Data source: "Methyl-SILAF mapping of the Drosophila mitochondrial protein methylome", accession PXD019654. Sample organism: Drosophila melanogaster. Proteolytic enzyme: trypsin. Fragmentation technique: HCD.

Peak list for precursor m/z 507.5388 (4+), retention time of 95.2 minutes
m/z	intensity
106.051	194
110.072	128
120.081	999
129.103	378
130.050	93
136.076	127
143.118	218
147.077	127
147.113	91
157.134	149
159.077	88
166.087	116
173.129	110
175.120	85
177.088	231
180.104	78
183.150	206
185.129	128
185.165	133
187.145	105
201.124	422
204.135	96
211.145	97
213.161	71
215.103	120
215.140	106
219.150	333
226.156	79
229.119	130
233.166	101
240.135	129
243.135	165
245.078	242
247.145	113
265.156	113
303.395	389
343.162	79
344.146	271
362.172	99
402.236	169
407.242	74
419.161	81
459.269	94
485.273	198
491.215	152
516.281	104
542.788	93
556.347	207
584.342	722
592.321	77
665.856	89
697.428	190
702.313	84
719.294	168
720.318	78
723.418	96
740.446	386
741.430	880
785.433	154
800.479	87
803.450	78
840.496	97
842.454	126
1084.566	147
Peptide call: KLEGGVIFVDEVPKNPTGK (confidence 99%)
Elemental formula: C92H151N23O28
Calculated mass: 2026.1099 Da
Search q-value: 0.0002
Taxon: Drosophila melanogaster
Observed mass: 2026.126 Da
Order taken from the database: K1-G5, D10-E11, P13-K14, P16-T17
Labelled peaks: 120.08: immonium F, 741.43: y7, 584.34: b6, 129.10: y1-H2O, 344.15: int. VDE, 556.35: a6, 485.27: b5, 697.43: b7, 402.24: y4, 491.22: int. FVDE, 1084.57: y10, 516.28: y5, 362.17: int. FVD, 840.50: y8, 723.42: y7-H2O, 204.14: y2, 542.79: y10 2+, 147.11: y1, 665.86: y12 2+, 343.16: int. EGGV, 592.32: y11 2+